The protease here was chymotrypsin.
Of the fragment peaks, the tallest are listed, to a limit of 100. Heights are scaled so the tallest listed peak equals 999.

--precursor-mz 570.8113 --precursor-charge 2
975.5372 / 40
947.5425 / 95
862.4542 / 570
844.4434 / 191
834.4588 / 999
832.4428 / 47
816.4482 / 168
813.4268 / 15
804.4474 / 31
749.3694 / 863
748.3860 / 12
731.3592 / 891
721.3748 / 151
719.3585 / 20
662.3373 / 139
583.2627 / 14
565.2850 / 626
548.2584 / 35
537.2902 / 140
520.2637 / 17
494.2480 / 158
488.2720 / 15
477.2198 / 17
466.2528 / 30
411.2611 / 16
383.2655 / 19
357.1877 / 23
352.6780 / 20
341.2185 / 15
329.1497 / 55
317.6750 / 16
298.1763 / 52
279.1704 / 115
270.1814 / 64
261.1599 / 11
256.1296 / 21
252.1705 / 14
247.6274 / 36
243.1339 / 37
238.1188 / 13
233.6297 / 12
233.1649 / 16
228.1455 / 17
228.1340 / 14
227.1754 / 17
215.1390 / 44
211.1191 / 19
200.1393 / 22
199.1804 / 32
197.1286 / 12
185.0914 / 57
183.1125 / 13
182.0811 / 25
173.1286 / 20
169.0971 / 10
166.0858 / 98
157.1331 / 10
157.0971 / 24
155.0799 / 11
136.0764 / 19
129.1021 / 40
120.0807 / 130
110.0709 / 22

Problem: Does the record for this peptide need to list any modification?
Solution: Nope.

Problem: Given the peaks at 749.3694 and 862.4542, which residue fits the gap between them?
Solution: Subtraction gives 113.0848, which matches the residue mass of leucine or isoleucine (L/I) (113.0841).

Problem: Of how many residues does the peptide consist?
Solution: The peptide has 10 residues.

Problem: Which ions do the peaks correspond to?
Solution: 166.0858 (y1 +F), 279.1704 (y2 +I), 228.1455 (b2 +AR), 357.1877 (b3 +E), 494.2480 (b4 +H), 565.2850 (b5 +A), 662.3373 (b6 +P), 749.3694 (b7 +S), 862.4542 (b8 +I), 975.5372 (b9 +I), 488.2720 (b9++), 261.1599 (y2-H2O), 211.1191 (b2-NH3), 477.2198 (b4-NH3), 548.2584 (b5-NH3), 731.3592 (b7-H2O), 844.4434 (b8-H2O), 466.2528 (a4), 537.2902 (a5), 721.3748 (a7), 834.4588 (a8), 947.5425 (a9), 157.0971 (int. PS-CO), 169.0971 (int. AP), 185.0914 (int. PS), 199.1804 (int. II-CO), 227.1754 (int. II), 238.1188 (int. APS-H2O), 256.1296 (int. APS), 298.1763 (int. PSI), 411.2611 (int. PSII), 110.0709 (immonium H), 120.0807 (immonium F)

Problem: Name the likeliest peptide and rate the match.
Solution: {"AREHAPSIIF": "99%"}

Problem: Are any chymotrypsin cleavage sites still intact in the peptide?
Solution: No, none.